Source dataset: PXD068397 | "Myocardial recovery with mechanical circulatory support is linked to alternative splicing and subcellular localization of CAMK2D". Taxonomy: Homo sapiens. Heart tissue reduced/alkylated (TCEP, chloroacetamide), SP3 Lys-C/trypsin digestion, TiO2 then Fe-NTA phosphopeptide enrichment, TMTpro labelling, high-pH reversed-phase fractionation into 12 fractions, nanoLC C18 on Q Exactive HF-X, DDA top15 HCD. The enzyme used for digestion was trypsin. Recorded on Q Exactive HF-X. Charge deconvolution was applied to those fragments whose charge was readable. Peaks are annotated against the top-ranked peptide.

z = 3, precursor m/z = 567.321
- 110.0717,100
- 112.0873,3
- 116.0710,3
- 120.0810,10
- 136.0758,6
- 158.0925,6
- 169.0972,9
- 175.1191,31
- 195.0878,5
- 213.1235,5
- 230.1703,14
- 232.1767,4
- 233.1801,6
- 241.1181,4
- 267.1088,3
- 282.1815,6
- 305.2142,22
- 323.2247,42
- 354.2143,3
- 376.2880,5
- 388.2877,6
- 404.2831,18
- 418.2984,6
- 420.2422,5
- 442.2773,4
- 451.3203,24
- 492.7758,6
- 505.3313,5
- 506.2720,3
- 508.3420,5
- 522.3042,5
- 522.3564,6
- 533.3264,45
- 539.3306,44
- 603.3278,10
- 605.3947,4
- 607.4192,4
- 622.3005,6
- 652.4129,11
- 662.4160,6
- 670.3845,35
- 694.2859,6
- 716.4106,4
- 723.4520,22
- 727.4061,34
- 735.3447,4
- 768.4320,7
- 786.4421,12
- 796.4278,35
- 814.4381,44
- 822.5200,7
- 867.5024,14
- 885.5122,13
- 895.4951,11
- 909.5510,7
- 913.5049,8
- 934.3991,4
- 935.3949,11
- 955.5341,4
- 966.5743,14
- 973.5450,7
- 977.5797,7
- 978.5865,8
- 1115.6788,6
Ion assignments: 175.1191 y1; 506.2720 y4; 603.3278 y5; 716.4106 y6; 973.5450 y9; 404.2831 b1; 533.3264 b2; 670.3845 b3; 727.4061 b4; 814.4381 b5; 913.5049 b6; 492.7758 b7^2; 158.0925 y1-NH3; 442.2773 y4-CH4SO; 539.3306 y5-CH4SO; 652.4129 y6-CH4SO; 723.4520 y7-CH4SO; 822.5200 y8-CH4SO; 909.5510 y9-CH4SO; 955.5341 y9-H2O; 966.5743 y10-CH4SO; 796.4278 b5-H2O; 895.4951 b6-H2O; 376.2880 a1; 505.3313 a2; 786.4421 a5; 885.5122 a6; 169.0972 int. PA; 195.0878 int. HG; 267.1088 int. EH; 282.1815 int. ALP; 110.0717 imm H; 112.0873 imm R-NH3; 305.2142 whole tag
Suggested sequence: [+304.2071]-VEHGSVALPAIM[+15.9949]R [99%]
Chemical formula: C68[13C]7H127N19[15N]2O21S; Monoisotopic mass: 1698.9412 Da; Matched intensity: 71%; Protein: Talin-1 (TLN1, Q9Y490); Location: 442-454; Taxon: Homo sapiens